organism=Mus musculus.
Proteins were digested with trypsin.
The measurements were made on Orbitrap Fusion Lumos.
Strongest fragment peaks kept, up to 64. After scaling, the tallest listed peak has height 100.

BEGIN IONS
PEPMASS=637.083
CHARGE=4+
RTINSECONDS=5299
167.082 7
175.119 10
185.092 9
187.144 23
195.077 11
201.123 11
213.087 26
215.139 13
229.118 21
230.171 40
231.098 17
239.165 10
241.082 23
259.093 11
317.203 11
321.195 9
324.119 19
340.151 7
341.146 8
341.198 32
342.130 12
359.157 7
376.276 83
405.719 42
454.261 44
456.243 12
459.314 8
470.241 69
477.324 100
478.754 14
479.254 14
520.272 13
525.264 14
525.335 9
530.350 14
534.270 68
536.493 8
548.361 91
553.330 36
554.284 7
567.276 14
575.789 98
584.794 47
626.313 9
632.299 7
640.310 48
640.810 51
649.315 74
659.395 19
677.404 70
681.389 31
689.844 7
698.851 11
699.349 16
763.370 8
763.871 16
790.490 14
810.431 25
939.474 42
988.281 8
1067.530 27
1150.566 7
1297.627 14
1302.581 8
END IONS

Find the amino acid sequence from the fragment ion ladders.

At charge 4+, a precursor m/z of 637.083 gives a neutral mass of 2544.303 Da.

With water plus a proton (19.018) as the starting point, the y ladder from the C-terminus reads:
y1 376.276: +357.258 = K(+229.16)
y2 477.324: +101.048 = T
y3 548.361: +71.037 = A
y4 677.404: +129.043 = E
y5 790.490: +113.086 = L/I
Subtracting the last y ion from MH+: 1754.82 = an unresolved gap

b-ion series, N-terminus onward, starting at 1.007 (a proton):
b1 317.203: +316.196 = S with the terminal +229.16
b2 454.261: +137.058 = H
b3 553.330: +99.069 = V
b4 681.389: +128.059 = Q
b5 810.431: +129.042 = E
b6 939.474: +129.043 = E
b7 1067.530: +128.056 = Q
b9 1297.627: +230.097 = a mass that would fit E + T, or M + V

Between the cleavages of b 1297.627 and y 790.490, by the precursor mass: 458.20 = an unresolved gap

Sequence with mass gaps: (+229.16)-SHVQEEQ[230.097][458.20]LEATK(+229.16). Any L could be I.

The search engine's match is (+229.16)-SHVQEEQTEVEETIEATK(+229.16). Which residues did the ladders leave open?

The gap of 230.097 is TE, calculated 230.090.
The gap of 458.20 is VEET, calculated 458.201.
The peptide's calculated mass is 2544.296 Da.

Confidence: 99%
Peaks accounted for: 477.32: y_2, 575.79: b_8-18^2, 548.36: y_3, 376.28: y_1, 649.32: b_9^2, 677.40: y_4, 470.24: b_6^2, 534.27: b_7^2, 640.81: b_9-18^2+i, 640.31: b_9-18^2, 584.79: b_8^2, 454.26: b_2, 939.47: b_6, 405.72: b_5^2, 230.17: cleaved tag, 553.33: b_3, 341.20: b_4^2, 681.39: b_4, 1067.53: b_7, 213.09: int(TE-18), 810.43: b_5, 241.08: int(EE-18), 187.14: int(TI-28), 229.12: int(EV), 659.40: y_4-18, 231.10: int(TE), 699.35: b_10^2+i, 525.26: b_7-18^2, 790.49: y_5, 1297.63: b_9, 530.35: y_3-18, 215.14: int(TI), 201.12: int(EV-28), 317.20: b_1, 259.09: int(EE), 698.85: b_10^2, 239.17: y_2^2, 525.34: a_3, 341.15: int(EQT-18), 459.31: y_2-18, 763.37: b_11^2, 359.16: int(EQT), 1150.57: b_8-18, 689.84: b_10-18^2